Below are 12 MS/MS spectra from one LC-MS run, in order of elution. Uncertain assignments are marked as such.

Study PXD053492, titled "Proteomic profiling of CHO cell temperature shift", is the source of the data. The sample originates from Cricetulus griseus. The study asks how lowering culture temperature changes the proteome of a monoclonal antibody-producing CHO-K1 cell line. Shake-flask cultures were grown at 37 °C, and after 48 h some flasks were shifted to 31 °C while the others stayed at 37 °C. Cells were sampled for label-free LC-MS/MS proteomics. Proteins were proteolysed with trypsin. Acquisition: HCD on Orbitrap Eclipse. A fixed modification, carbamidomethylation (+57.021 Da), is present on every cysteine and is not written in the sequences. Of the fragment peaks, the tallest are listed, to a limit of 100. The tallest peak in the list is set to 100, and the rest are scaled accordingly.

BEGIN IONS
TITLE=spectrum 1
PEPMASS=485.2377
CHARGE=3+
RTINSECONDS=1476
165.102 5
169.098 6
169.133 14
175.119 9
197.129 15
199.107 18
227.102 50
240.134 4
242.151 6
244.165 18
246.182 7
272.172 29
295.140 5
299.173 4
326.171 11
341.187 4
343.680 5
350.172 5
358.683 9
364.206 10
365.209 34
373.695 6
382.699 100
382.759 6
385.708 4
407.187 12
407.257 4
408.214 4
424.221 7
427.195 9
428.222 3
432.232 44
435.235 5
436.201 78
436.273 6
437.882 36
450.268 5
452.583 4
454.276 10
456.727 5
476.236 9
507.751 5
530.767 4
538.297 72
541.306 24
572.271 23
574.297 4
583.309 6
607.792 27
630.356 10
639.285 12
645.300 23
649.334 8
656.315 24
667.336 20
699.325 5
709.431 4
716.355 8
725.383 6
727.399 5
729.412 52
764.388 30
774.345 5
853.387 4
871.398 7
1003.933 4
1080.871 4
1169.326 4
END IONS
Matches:
  AAPAEQAEEREPR, highly likely
Explained intensity: 16%
Residues the ladder does not order: Q6-E8, E9-E11
Fragment annotation: y1 = 175.119 | y2 = 272.172 | y5^2+ = 343.680 | y8^2+ = 507.751 | y9^2+ = 572.271 | y10^2+ = 607.792 | y11^2+ = 656.315 | y11^3+ = 437.882 | b3 = 240.134

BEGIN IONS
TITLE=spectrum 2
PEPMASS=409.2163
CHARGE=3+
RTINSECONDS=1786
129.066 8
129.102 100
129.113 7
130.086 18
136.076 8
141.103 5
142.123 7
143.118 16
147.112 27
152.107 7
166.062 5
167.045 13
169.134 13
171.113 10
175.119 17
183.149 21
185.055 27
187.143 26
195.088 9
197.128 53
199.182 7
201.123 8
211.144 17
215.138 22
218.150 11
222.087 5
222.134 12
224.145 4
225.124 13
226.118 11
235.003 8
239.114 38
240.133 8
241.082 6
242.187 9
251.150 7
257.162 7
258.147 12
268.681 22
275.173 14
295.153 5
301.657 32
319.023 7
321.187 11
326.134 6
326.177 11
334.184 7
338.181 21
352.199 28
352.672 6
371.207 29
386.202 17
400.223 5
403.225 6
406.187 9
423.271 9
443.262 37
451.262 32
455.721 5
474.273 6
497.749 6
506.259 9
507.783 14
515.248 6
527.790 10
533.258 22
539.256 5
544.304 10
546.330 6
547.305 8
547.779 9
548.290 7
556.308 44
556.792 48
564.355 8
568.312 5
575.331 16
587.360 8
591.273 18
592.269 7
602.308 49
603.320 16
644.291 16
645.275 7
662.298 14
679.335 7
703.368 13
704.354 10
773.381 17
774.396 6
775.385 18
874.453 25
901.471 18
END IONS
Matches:
  LTHVLEEEQK, almost certain
Explained intensity: 42%
Residues the ladder does not order: none
Fragment annotation: y1 = 147.112 | y2 = 275.173 | y4 = 533.258 | y5 = 662.298 | y6 = 775.385 | y7 = 874.453 | y8^2+ = 506.259 | y9^2+ = 556.792 | b2 = 215.138 | b3 = 352.199 | b4 = 451.262 | b5 = 564.355 | y1-18 = 129.102 | y1-17 = 130.086 | y2-18 = 257.162 | y2-17 = 258.147 | y3-18 = 386.202 | y4-18 = 515.248 | y5-18 = 644.291 | y5-17 = 645.275 | y8-17^2+ = 497.749 | y9-18^2+ = 547.779 | b2-18 = 197.128 | b3-18 = 334.184 | b5-18 = 546.330 | a2 = 187.143 | a4 = 423.271 | int(THV) = 338.181

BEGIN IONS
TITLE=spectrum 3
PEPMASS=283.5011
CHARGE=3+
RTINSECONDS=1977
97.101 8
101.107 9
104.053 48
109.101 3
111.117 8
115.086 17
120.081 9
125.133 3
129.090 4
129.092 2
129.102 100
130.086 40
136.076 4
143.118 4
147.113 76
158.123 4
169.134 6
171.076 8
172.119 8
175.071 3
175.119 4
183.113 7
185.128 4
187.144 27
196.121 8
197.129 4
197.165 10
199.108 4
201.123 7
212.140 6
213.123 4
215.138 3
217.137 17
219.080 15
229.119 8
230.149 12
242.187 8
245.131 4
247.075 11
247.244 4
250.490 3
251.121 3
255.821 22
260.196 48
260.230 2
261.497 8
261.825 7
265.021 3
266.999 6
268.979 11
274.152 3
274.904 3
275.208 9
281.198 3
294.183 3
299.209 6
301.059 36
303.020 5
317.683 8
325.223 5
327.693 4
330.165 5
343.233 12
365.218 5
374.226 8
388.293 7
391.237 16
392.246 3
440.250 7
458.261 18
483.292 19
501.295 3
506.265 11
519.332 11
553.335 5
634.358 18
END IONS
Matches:
  KTLDMIK, more likely than not
Fragment annotation: y1 = 147.113 | y2 = 260.196 | y3 = 391.237 | y3^2+ = 196.121 | y4 = 506.265 | b2 = 230.149 | b3 = 343.233 | b3^2+ = 172.119 | b4 = 458.261 | y1-18 = 129.102 | y1-17 = 130.086 | y2-18 = 242.187 | b2-18 = 212.140 | b2-17 = 213.123 | b3-18 = 325.223 | b4-18 = 440.250 | a1 = 101.107 | int(TLD) = 330.165 | immonium M = 104.053

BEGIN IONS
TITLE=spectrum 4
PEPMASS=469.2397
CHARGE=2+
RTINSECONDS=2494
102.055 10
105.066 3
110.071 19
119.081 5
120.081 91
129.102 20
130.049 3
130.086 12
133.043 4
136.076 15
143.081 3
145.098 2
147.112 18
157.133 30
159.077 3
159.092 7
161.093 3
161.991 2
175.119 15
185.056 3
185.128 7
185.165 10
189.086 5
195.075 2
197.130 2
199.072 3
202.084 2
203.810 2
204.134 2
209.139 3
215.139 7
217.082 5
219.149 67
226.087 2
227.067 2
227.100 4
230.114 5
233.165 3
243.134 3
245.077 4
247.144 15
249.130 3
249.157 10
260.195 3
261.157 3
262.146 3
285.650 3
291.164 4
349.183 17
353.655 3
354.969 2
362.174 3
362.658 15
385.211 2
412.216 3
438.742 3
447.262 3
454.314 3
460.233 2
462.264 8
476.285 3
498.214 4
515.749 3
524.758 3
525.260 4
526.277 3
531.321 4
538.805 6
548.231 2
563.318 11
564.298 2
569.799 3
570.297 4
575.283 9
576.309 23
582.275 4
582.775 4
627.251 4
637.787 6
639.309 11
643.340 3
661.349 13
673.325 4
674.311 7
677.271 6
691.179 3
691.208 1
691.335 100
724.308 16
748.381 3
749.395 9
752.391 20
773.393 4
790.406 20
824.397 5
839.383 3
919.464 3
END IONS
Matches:
  FVDNISSR, almost certain
Explained intensity: 44%
Residues the ladder does not order: none
Fragment annotation: y1 = 175.119 | y3 = 349.183 | y4 = 462.264 | y5 = 576.309 | y6 = 691.335 | y7 = 790.406 | b2 = 247.144 | b3 = 362.174 | y6-18 = 673.325 | y6-17 = 674.311 | a2 = 219.149 | parent-18^2+ = 460.233 | immonium F = 120.081

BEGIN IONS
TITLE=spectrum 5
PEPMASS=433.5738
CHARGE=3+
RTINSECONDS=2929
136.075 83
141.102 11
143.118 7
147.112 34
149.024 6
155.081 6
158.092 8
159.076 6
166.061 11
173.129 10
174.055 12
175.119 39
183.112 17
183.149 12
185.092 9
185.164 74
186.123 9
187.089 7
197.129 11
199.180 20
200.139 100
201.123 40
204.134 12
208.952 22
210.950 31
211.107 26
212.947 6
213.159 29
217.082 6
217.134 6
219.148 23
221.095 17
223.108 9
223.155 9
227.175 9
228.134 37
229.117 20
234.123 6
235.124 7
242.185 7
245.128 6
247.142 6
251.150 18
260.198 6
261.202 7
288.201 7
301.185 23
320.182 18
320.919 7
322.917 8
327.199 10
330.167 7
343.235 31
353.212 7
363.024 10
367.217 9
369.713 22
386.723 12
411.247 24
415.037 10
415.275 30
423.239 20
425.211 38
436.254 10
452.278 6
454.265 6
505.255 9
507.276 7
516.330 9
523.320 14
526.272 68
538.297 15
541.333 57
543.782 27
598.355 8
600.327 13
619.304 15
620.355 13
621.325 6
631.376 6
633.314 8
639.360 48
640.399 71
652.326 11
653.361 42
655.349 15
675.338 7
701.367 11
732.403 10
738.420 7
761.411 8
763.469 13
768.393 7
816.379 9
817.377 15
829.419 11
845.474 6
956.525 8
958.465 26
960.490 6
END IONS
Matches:
  VLKEQYLSYR, almost certain
Explained intensity: 22%
Residues the ladder does not order: S8-Y9
Fragment annotation: y1 = 175.119 | y3 = 425.211 | y4 = 538.297 | y5 = 701.367 | y6 = 829.419 | y7 = 958.465 | y8^2+ = 543.782 | y9^2+ = 600.327 | b2 = 213.159 | b5 = 598.355 | b6 = 761.411 | y1-17 = 158.092 | a2 = 185.164 | immonium Y = 136.075
Looks chimeric with: NIVPTPVK [z=2] - y1 = 147.112 | b2 = 228.134 | b3 = 327.199 | y3 = 343.235 | y5 = 541.333 | y6 = 640.399

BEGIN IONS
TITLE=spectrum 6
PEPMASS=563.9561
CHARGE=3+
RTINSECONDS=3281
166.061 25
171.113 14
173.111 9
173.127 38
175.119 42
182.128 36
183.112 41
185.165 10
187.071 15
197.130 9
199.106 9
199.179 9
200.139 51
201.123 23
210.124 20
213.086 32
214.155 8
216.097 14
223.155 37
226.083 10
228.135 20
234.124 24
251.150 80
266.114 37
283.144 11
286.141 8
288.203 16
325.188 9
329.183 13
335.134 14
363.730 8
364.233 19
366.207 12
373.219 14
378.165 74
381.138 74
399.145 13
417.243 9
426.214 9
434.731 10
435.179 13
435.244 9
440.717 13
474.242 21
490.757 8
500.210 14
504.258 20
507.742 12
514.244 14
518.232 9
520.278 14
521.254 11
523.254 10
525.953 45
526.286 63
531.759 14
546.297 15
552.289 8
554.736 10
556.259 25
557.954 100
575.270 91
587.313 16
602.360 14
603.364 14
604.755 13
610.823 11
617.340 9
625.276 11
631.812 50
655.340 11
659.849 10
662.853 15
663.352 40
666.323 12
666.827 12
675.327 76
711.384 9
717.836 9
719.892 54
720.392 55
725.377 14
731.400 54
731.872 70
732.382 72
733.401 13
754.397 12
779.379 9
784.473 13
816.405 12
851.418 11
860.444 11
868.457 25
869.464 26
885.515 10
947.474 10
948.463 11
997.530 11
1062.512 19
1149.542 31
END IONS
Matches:
  QVLSISDSEGKEIER, almost certain
Explained intensity: 33%
Residues the ladder does not order: Q1-V2, G10-K11, I13-E14
Fragment annotation: y1 = 175.119 | y3 = 417.243 | y4 = 546.297 | y6 = 731.400 | y6^2+ = 366.207 | y7 = 860.444 | y8 = 947.474 | y8^2+ = 474.242 | y9 = 1062.512 | y9^2+ = 531.759 | y10 = 1149.542 | y10^2+ = 575.270 | y11^2+ = 631.812 | y12^2+ = 675.327 | y13^2+ = 731.872 | b2 = 228.135 | y5-17^2+ = 329.183 | y9-17^2+ = 523.254 | y12-18^2+ = 666.323 | y12-17^2+ = 666.827 | b2-18 = 210.124 | b7-18 = 725.377 | a2 = 200.139 | parent-18^3+ = 557.954

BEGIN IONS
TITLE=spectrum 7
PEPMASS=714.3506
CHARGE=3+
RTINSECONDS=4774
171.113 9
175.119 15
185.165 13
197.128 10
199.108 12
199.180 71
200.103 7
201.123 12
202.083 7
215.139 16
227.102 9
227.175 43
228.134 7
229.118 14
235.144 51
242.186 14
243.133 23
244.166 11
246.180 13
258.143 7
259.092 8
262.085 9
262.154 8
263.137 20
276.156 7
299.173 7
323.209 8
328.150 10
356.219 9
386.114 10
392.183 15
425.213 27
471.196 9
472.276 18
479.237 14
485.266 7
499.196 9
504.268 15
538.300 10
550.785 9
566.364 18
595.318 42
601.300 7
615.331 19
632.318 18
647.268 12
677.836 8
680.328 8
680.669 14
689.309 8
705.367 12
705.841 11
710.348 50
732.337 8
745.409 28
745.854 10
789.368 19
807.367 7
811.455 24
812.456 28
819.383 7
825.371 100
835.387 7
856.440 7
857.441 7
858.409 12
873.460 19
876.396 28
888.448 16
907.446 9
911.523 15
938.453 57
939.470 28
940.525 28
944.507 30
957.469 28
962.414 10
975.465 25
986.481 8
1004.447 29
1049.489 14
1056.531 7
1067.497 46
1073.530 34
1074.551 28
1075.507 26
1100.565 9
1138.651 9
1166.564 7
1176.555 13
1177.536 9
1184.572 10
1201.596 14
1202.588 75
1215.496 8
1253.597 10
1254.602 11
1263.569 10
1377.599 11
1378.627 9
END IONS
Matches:
  KIPTMSTESVEIDDGLYSR, almost certain
Explained intensity: 29%
Residues the ladder does not order: K1-I2, P3-E8
Fragment annotation: y1 = 175.119 | y2 = 262.154 | y3 = 425.213 | y4 = 538.300 | y5 = 595.318 | y6 = 710.348 | y7 = 825.371 | y8 = 938.453 | y9 = 1067.497 | y10 = 1166.564 | y11 = 1253.597 | b2 = 242.186 | b8 = 888.448 | b10 = 1074.551 | y7-18 = 807.367 | y9-18 = 1049.489 | b9-18 = 957.469 | b9-18^2+ = 479.237 | b10-18 = 1056.531 | int(PTMSTE) = 647.268 | y11 13C = 1254.602

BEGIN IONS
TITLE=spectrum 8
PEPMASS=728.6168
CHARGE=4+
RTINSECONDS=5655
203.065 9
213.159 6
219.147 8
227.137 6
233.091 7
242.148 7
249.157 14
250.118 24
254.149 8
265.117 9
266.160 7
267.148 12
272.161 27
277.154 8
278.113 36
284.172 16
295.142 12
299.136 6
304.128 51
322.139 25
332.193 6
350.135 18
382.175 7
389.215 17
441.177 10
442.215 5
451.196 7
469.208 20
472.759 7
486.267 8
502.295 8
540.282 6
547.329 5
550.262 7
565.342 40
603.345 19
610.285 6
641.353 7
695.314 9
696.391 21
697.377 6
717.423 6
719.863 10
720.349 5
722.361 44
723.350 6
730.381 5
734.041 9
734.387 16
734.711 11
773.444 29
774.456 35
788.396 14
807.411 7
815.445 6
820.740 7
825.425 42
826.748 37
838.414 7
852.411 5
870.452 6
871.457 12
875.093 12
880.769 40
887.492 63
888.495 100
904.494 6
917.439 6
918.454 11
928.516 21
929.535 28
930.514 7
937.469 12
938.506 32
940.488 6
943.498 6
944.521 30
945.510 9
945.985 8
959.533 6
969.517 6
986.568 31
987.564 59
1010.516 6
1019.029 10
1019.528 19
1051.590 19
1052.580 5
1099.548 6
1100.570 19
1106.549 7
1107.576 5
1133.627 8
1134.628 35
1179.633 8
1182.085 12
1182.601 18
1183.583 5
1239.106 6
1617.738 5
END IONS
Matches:
  TGLYNYYDDEKEKLQILEMPLAHK, almost certain
Explained intensity: 28%
Residues the ladder does not order: D9-L14, P20-A22, H23-K24
Fragment annotation: y2 = 284.172 | y5 = 565.342 | y6 = 696.391 | y7 = 825.425 | y8 = 938.506 | y9 = 1051.590 | y10 = 1179.633 | y16^3+ = 641.353 | y17^2+ = 1019.029 | y18^2+ = 1100.570 | y18^3+ = 734.041 | y19^2+ = 1182.085 | y19^3+ = 788.396 | y20^2+ = 1239.106 | y21^3+ = 880.769 | y22^3+ = 918.454 | y23^3+ = 937.469 | b3 = 272.161 | y2-18 = 266.160 | y2-17 = 267.148 | y7-18 = 807.411 | y17-17^2+ = 1010.516 | b3-18 = 254.149 | b6-17 = 695.314 | b18-18^2+ = 1099.548 | int(YNY) = 441.177 | y17^2+ 13C = 1019.528
Looks chimeric with: SSFFVNGLTLGGQK [z=2] - b3 = 322.139 | y3 = 332.193 | y4 = 389.215 | b4 = 469.208 | y5 = 502.295 | y6 = 603.345 | y8 = 773.444 | y9 = 887.492 | y11 = 1133.627

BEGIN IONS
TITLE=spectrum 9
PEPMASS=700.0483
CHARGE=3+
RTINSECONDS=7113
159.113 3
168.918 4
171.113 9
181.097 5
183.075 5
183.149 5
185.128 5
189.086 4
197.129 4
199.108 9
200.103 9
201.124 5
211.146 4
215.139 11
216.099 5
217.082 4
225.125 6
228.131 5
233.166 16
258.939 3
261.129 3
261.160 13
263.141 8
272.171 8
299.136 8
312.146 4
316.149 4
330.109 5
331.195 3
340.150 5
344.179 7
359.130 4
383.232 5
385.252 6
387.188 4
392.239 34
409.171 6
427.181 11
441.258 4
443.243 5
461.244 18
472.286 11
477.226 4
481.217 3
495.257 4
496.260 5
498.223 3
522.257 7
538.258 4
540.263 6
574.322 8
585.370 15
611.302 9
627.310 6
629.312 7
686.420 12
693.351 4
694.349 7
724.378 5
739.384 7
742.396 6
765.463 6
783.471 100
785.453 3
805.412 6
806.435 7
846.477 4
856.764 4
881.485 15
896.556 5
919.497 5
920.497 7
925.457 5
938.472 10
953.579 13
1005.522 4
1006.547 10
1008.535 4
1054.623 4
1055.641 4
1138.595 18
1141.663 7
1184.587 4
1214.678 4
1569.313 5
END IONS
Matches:
  ELDSLALSQSTGLPTLSLPR, almost certain
Explained intensity: 52%
Residues the ladder does not order: E1-A6, S8-Q9, P19-R20
Fragment annotation: y2 = 272.171 | y3 = 385.252 | y4 = 472.286 | y5 = 585.370 | y6 = 686.420 | y7 = 783.471 | y7^2+ = 392.239 | y8 = 896.556 | y9 = 953.579 | y10 = 1054.623 | y11 = 1141.663 | b6 = 629.312 | b7 = 742.396 | y4-17^2+ = 228.131 | y7-18 = 765.463 | y7-18^2+ = 383.232 | y18-18^2+ = 919.497 | b2-18 = 225.125 | b3-18 = 340.150 | b4-18 = 427.181 | b5-18 = 540.263 | b6-18 = 611.302 | b12-18 = 1184.587 | a2 = 215.139 | int(GL) = 171.113 | int(PT-18) = 181.097 | int(LA) = 185.128 | int(ST) = 189.086 | int(PT) = 199.108 | int(SL) = 201.124 | int(SQ) = 216.099 | int(LDS) = 316.149 | int(DSLA) = 387.188

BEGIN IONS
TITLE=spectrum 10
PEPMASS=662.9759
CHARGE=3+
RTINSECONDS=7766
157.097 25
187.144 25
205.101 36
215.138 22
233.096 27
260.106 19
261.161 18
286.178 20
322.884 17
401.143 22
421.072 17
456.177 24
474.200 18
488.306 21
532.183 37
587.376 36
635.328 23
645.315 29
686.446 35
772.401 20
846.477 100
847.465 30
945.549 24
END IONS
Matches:
  TMMFSEDEAVCVVDLLK, highly likely
Explained intensity: 53%
Residues the ladder does not order: T1-M2, M3-A9, L15-K17
Fragment annotation: y3^2+ = 187.144 | y4 = 488.306 | y5 = 587.376 | y6 = 686.446 | y7 = 846.477 | y8 = 945.549 | b2 = 233.096 | a2 = 205.101 | int(VC) = 260.106 | int(CVVD) = 474.200

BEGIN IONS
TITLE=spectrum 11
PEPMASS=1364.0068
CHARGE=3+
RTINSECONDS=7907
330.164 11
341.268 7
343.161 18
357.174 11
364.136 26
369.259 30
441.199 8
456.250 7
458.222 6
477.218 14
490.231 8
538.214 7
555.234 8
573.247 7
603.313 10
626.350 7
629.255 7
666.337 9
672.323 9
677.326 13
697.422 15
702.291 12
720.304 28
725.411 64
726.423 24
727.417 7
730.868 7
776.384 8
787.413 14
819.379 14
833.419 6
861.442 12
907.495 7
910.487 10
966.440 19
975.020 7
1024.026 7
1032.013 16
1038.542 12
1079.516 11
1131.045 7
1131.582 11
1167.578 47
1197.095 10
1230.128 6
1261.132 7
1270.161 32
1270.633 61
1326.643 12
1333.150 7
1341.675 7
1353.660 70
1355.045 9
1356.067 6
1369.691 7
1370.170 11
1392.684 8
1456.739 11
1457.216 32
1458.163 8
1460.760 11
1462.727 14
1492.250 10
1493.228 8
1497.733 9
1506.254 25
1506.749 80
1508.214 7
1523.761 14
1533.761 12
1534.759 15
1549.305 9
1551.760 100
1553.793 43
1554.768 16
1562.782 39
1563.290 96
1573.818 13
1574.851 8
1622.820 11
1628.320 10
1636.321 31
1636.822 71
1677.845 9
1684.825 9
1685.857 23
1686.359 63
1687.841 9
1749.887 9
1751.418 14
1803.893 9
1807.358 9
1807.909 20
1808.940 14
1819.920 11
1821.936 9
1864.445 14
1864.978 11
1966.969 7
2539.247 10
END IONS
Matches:
  RVLPCVPSEEWPTPPTLQEAGLSHTEVLFVQDLTDE, highly likely
Explained intensity: 62%
Residues the ladder does not order: R1-L3, P4-C5, P7-E9, P12-T13, P14-H24, T25-V27, T34-E36
Fragment annotation: y3 = 364.136 | y4 = 477.218 | y6 = 720.304 | y7 = 819.379 | y8 = 966.440 | y9 = 1079.516 | y23 = 2539.247 | b3 = 369.259 | b5 = 626.350 | b6 = 725.411 | b9 = 1038.542 | b10 = 1167.578 | b11 = 1353.660 | b11^2+ = 677.326 | b13 = 1551.760 | b13^2+ = 776.384 | b24^2+ = 1341.675 | b27^2+ = 1506.254 | b28^2+ = 1562.782 | b29^2+ = 1636.321 | b30^2+ = 1685.857 | b31^2+ = 1749.887 | y6-18 = 702.291 | y23-18^2+ = 1261.132 | b13-18 = 1533.761 | b24-17^2+ = 1333.150 | b27-17^2+ = 1497.733 | b28-18^2+ = 1553.793 | a3 = 341.268 | a6 = 697.422 | a13 = 1523.761 | int(TEV) = 330.164 | int(VQD) = 343.161 | int(QDL) = 357.174 | int(QDLT) = 458.222 | int(FVQD) = 490.231 | int(PSEEW) = 629.255 | b27^2+ 13C = 1506.749 | b13-18 13C = 1534.759 | b28^2+ 13C = 1563.290 | b29^2+ 13C = 1636.822 | b30^2+ 13C = 1686.359

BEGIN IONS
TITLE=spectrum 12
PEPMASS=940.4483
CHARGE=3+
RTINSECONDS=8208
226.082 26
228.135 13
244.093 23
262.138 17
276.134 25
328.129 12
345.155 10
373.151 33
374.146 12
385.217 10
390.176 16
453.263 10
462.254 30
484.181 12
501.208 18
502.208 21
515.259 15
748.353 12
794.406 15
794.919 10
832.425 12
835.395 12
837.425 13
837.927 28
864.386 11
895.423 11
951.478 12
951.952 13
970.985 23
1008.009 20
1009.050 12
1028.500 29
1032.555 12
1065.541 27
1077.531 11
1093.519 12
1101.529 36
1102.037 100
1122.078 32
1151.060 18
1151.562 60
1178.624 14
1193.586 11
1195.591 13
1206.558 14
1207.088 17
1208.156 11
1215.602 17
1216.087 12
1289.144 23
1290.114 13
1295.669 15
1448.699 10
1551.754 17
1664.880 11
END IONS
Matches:
  ENFQVFDFELTEKDMEELLSLDK, highly likely
Explained intensity: 24%
Residues the ladder does not order: E1-N2, F3-Q4, F6-E9, L10-D14, M15-L19, S20-L21, D22-K23
Fragment annotation: y2 = 262.138 | y4 = 462.254 | y9 = 1077.531 | y14^2+ = 832.425 | y18^2+ = 1101.529 | y19^2+ = 1151.060 | b2 = 244.093 | y20-17^2+ = 1206.558 | b2-18 = 226.082 | b3-18 = 373.151 | b4-18 = 501.208 | int(NFQ) = 390.176